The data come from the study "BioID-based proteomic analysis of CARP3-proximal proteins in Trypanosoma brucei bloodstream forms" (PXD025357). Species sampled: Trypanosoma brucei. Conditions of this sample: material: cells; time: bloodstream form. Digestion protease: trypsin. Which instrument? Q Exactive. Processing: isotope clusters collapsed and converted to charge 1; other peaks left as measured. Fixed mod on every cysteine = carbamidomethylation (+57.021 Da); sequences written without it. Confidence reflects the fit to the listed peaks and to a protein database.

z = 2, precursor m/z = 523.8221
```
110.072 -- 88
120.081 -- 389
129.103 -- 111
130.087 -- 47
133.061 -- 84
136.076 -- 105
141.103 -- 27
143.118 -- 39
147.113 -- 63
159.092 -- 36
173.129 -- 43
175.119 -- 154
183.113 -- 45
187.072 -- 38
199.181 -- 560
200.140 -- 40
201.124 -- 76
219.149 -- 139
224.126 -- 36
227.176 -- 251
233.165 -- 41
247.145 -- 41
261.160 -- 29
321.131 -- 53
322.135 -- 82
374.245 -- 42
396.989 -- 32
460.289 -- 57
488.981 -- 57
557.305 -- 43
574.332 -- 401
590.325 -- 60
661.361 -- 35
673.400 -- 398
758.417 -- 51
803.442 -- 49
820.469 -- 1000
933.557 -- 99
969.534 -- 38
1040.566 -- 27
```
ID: LLFVNTALR
Posterior probability: 99%
Alternatives: nothing close
Theoretical neutral mass: 1045.6284 Da
Mass error: +1.2 ppm
Share of listed intensity explained: 74%
Bond coverage: 6 of 8
Species: Trypanosoma brucei
Order not shown by the fragments: T6-L8
Peak identities: 120.081 -> F immonium, 175.119 -> y1, 199.181 -> a2, 219.149 -> int(FV-CO), 227.176 -> b2, 233.165 -> int(LF-CO), 247.145 -> int(FV), 261.160 -> int(LF), 374.245 -> b3, 460.289 -> y4, 557.305 -> y5-NH3, 574.332 -> y5, 673.400 -> y6, 803.442 -> y7-NH3, 820.469 -> y7, 933.557 -> y8